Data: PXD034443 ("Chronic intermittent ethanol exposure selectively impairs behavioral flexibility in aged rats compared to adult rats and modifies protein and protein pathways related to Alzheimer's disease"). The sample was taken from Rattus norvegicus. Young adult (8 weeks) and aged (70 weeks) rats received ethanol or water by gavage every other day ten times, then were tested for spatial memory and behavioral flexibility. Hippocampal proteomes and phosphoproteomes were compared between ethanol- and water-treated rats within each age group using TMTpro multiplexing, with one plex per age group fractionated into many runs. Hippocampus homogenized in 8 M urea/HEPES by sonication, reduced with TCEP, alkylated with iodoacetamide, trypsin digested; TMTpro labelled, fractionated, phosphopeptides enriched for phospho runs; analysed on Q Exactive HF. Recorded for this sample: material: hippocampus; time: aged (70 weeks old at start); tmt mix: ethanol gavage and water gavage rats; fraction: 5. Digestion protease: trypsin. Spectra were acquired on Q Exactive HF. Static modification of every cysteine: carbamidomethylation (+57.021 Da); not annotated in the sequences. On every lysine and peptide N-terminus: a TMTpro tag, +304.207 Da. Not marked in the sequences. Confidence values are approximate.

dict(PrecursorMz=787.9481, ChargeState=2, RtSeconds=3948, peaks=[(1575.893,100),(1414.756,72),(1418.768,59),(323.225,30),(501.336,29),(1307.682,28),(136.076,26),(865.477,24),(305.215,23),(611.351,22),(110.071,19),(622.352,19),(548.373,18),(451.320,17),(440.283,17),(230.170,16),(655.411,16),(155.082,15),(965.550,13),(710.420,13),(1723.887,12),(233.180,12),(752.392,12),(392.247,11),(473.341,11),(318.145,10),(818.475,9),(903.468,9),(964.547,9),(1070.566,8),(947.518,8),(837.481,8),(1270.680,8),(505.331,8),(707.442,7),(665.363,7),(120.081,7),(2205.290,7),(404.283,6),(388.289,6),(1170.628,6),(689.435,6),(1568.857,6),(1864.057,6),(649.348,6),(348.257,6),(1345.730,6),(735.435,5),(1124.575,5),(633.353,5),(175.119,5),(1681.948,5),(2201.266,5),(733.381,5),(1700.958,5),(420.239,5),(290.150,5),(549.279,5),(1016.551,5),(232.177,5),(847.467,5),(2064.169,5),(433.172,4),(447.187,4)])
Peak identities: tag ion = 305.215, b1 = 392.247, y1 = 451.320, b2 = 505.331, y2 = 611.351, b3 = 665.363, y3 = 710.420, b4 = 752.392, a5 = 837.481, b5-H2O = 847.467, b5 = 865.477, b6 = 964.547, y6 = 1070.566, b7 = 1124.575
Matches:
  SLCSLVCK	confident, 99%
Mods: only the fixed ones
Monoisotopic mass: 1573.8817 Da
Intensity explained: 20%
Cleavages seen: 7 of 7
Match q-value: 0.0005
Taxon: Rattus norvegicus